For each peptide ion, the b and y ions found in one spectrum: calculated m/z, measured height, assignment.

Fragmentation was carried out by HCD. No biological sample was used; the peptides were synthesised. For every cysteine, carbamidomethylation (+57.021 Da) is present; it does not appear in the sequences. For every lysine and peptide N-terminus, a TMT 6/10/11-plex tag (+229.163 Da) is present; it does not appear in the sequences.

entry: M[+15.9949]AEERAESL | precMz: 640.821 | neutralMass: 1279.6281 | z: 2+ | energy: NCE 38
|| m/z || int || Ion ||
|| 132.102 || 25.0 || y1 ||
|| 219.134 || 73.0 || y2 ||
|| 348.177 || 4.0 || y3 ||
|| 377.206 || 22.0 || b1 ||
|| 431.718 || 20.0 || b5^2 ||
|| 448.243 || 13.0 || b2 ||
|| 467.237 || 4.0 || b6^2 ||
|| 531.758 || 29.0 || b7^2 ||
|| 575.315 || 43.0 || y5 ||
|| 577.285 || 41.0 || b3 ||
|| 704.357 || 100.0 || y6 ||
|| 706.328 || 11.0 || b4 ||
|| 833.400 || 21.0 || y7 ||
|| 904.437 || 74.0 || y8 ||
|| 1062.509 || 62.0 || b7 ||

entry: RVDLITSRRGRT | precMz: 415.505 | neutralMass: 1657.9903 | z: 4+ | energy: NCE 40
|| m/z || int || Ion ||
|| 120.066 || 2.0 || y1 ||
|| 193.639 || 13.0 || b1^2 ||
|| 243.174 || 1.0 || b2^2 ||
|| 245.148 || 1.0 || y4^2 ||
|| 276.167 || 1.0 || y2 ||
|| 300.687 || 100.0 || b3^2 ||
|| 333.188 || 4.0 || y3 ||
|| 353.884 || 2.0 || y9^3 ||
|| 357.229 || 11.0 || b4^2 ||
|| 366.715 || 2.0 || y6^2 ||
|| 390.910 || 2.0 || b8^3 ||
|| 413.771 || 6.0 || b5^2 ||
|| 417.239 || 1.0 || y7^2 ||
|| 442.944 || 1.0 || b9^3 ||
|| 461.951 || 5.0 || b10^3 ||
|| 464.295 || 3.0 || b6^2 ||
|| 489.289 || 1.0 || y4 ||
|| 507.811 || 3.0 || b7^2 ||
|| 585.861 || 1.0 || b8^2 ||
|| 600.367 || 3.0 || b3 ||
|| 713.451 || 2.0 || b4 ||

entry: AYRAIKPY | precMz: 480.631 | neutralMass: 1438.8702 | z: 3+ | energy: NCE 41
|| m/z || int || Ion ||
|| 182.081 || 3.0 || y1 ||
|| 279.134 || 100.0 || y2 ||
|| 301.207 || 26.0 || b1 ||
|| 310.690 || 36.0 || b3^2 ||
|| 346.208 || 6.0 || b4^2 ||
|| 402.750 || 6.0 || b5^2 ||
|| 464.271 || 24.0 || b2 ||
|| 488.811 || 15.0 || y6^2 ||
|| 570.342 || 5.0 || y7^2 ||
|| 620.372 || 5.0 || b3 ||
|| 636.392 || 17.0 || y3 ||
|| 691.409 || 3.0 || b4 ||
|| 749.476 || 3.0 || y4 ||
|| 804.493 || 17.0 || b5 ||
|| 820.513 || 8.0 || y5 ||
|| 976.614 || 4.0 || y6 ||

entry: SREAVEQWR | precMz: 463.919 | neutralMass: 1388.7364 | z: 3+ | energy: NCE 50
|| m/z || int || Ion ||
|| 175.119 || 100.0 || y1 ||
|| 237.155 || 30.0 || b2^2 ||
|| 301.677 || 27.0 || b3^2 ||
|| 317.202 || 27.0 || b1 ||
|| 337.195 || 21.0 || b4^2 ||
|| 361.198 || 20.0 || y2 ||
|| 386.729 || 8.0 || b5^2 ||
|| 451.251 || 7.0 || b6^2 ||
|| 473.303 || 4.0 || b2 ||
|| 489.257 || 21.0 || y3 ||
|| 515.280 || 3.0 || b7^2 ||
|| 618.299 || 18.0 || y4 ||
|| 673.383 || 7.0 || b4 ||
|| 717.368 || 12.0 || y5 ||
|| 788.405 || 7.0 || y6 ||
|| 901.494 || 4.0 || b6 ||
|| 917.448 || 4.0 || y7 ||

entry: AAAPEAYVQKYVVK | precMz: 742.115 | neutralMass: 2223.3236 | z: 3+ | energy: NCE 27
|| m/z || int || Ion ||
|| 301.207 || 30.0 || b1 ||
|| 372.244 || 38.0 || b2 ||
|| 376.276 || 53.0 || y1 ||
|| 443.282 || 90.0 || b3 ||
|| 475.344 || 44.0 || y2 ||
|| 547.871 || 28.0 || y5^2 ||
|| 574.413 || 25.0 || y3 ||
|| 611.900 || 34.0 || y6^2 ||
|| 661.434 || 21.0 || y7^2 ||
|| 669.377 || 22.0 || b5 ||
|| 737.476 || 51.0 || y4 ||
|| 740.414 || 26.0 || b6 ||
|| 744.435 || 87.0 || b10^2 ||
|| 778.484 || 37.0 || y9^2 ||
|| 825.966 || 28.0 || b11^2 ||
|| 875.501 || 45.0 || b12^2 ||
|| 891.532 || 100.0 || y11^2 ||
|| 903.477 || 12.0 || b7 ||
|| 925.035 || 33.0 || b13^2 ||
|| 927.050 || 24.0 || y12^2 ||
|| 962.569 || 33.0 || y13^2 ||
|| 1002.546 || 11.0 || b8 ||
|| 1094.734 || 9.0 || y5 ||

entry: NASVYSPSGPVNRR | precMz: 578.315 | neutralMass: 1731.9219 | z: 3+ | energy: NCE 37
|| m/z || int || Ion ||
|| 166.114 || 2.0 || y2^2 ||
|| 175.119 || 29.0 || y1 ||
|| 223.135 || 2.0 || y3^2 ||
|| 321.196 || 10.0 || y5^2 ||
|| 331.220 || 2.0 || y2 ||
|| 344.213 || 13.0 || b1 ||
|| 349.706 || 11.0 || y6^2 ||
|| 393.222 || 2.0 || y7^2 ||
|| 415.250 || 16.0 || b2 ||
|| 441.749 || 35.0 || y8^2 ||
|| 445.263 || 2.0 || y3 ||
|| 485.265 || 18.0 || y9^2 ||
|| 502.282 || 56.0 || b3 ||
|| 544.331 || 1.0 || y4 ||
|| 566.797 || 7.0 || y10^2 ||
|| 601.351 || 100.0 || b4 ||
|| 616.331 || 3.0 || y11^2 ||
|| 641.384 || 5.0 || y5 ||
|| 659.847 || 5.0 || y12^2 ||
|| 695.365 || 9.0 || y13^2 ||
|| 698.406 || 6.0 || y6 ||
|| 764.414 || 41.0 || b5 ||
|| 779.912 || 11.0 || b13^2 ||
|| 785.438 || 8.0 || y7 ||
|| 851.446 || 27.0 || b6 ||
|| 882.490 || 14.0 || y8 ||
|| 969.522 || 5.0 || y9 ||
|| 1035.531 || 2.0 || b8 ||
|| 1092.552 || 2.0 || b9 ||
|| 1132.586 || 2.0 || y10 ||

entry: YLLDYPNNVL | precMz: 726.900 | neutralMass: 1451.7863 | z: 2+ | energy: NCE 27
|| m/z || int || Ion ||
|| 231.170 || 3.0 || y2 ||
|| 506.318 || 3.0 || b2 ||
|| 556.309 || 11.0 || y5 ||
|| 619.402 || 8.0 || b3 ||
|| 734.429 || 33.0 || b4 ||
|| 897.492 || 100.0 || b5 ||
|| 1108.588 || 10.0 || b7 ||
|| 1222.631 || 18.0 || b8 ||

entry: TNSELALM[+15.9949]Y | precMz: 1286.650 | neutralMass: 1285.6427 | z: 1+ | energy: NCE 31
|| m/z || int || Ion ||
|| 329.117 || 2.0 || y2 ||
|| 331.218 || 6.0 || b1 ||
|| 445.261 || 8.0 || b2 ||
|| 532.293 || 9.0 || b3 ||
|| 661.335 || 58.0 || b4 ||
|| 774.419 || 63.0 || b5 ||
|| 845.457 || 100.0 || b6 ||
|| 958.541 || 64.0 || b7 ||
|| 1105.576 || 8.0 || b8 ||

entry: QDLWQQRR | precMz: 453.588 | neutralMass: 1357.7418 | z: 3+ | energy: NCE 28
|| m/z || int || Ion ||
|| 175.119 || 27.0 || y1 ||
|| 230.143 || 2.0 || y3^2 ||
|| 294.172 || 3.0 || y4^2 ||
|| 331.220 || 1.0 || y2 ||
|| 358.229 || 7.0 || b1 ||
|| 387.212 || 6.0 || y5^2 ||
|| 443.754 || 100.0 || y6^2 ||
|| 459.279 || 3.0 || y3 ||
|| 473.256 || 96.0 || b2 ||
|| 501.267 || 6.0 || y7^2 ||
|| 586.340 || 48.0 || b3 ||
|| 587.337 || 14.0 || y4 ||
|| 592.822 || 12.0 || b7^2 ||
|| 772.419 || 9.0 || b4 ||
|| 773.417 || 4.0 || y5 ||
|| 900.478 || 2.0 || b5 ||
|| 1028.536 || 2.0 || b6 ||

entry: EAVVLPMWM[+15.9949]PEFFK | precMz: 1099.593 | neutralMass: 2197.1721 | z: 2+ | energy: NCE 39
|| m/z || int || Ion ||
|| 359.213 || 25.0 || b1 ||
|| 376.276 || 23.0 || y1 ||
|| 430.250 || 52.0 || b2 ||
|| 523.344 || 17.0 || y2 ||
|| 529.318 || 90.0 || b3 ||
|| 628.387 || 100.0 || b4 ||
|| 670.413 || 17.0 || y3 ||
|| 741.471 || 57.0 || b5 ||
|| 799.455 || 2.0 || y4 ||
|| 838.524 || 3.0 || b6 ||
|| 896.508 || 43.0 || y5 ||
|| 969.564 || 6.0 || b7 ||
|| 1043.543 || 2.0 || y6 ||
|| 1155.643 || 2.0 || b8 ||
|| 1457.716 || 1.0 || y9 ||